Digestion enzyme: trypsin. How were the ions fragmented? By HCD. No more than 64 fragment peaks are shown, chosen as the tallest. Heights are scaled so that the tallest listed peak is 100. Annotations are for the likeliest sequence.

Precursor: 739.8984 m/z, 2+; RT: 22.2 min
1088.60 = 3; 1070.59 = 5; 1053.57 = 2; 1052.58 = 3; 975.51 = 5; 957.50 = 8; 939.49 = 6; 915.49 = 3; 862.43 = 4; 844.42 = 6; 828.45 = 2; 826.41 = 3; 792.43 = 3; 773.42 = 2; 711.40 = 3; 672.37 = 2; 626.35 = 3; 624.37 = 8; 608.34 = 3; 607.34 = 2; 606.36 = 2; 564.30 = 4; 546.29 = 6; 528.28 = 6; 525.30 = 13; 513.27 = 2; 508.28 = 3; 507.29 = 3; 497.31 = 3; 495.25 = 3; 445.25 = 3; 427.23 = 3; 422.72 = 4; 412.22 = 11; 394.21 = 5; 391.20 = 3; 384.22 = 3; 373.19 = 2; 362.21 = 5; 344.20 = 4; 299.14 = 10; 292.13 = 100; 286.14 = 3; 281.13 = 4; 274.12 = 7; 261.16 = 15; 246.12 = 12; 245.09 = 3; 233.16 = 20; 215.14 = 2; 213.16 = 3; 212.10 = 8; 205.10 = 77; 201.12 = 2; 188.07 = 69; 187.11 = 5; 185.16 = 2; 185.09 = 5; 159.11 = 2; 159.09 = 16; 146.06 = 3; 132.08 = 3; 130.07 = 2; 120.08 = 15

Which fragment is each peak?
Imm-F: 120.08
Imm-W: 159.09
internal-VS-CO: 159.11
internal-LV-CO: 185.16
internal-VS: 187.11
internal-SL: 201.12
y(1): 205.10
internal-PN: 212.10
internal-LV: 213.16
internal-LT: 215.14
a(2): 233.16
b(2): 261.16
y(2)-H2O: 274.12
internal-PNS-H2O: 281.13
y(2): 292.13
internal-PNS: 299.14
b(3)-H2O: 344.20
b(3): 362.21
y(3)-H2O: 373.19
y(3): 391.20
internal-PNSL: 412.22
b(4)-H2O: 445.25
internal-PNSLL: 525.30
b(5)-H2O: 546.29
b(5): 564.30
internal-PNSLLV: 624.37
b(8)-H2O: 844.42
b(8): 862.43
y(8): 915.49
b(9)-H2O: 957.50
b(9): 975.51
b(10)-H2O: 1070.59
b(10): 1088.60

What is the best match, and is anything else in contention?
#1 FLTTTPNSLLVSW 99%

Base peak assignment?
At m/z 292.13: y(2), corresponding to the last 2 residues (SW), charge 1+.

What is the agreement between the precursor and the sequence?
The m/z calculates to 739.8981, so the error is +0.4 ppm.

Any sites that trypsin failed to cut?
No missed cleavages.

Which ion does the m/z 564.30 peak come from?
The ion b(5) gives the peak at m/z 564.30; it corresponds to the first 5 residues (FLTTT), charge 1+.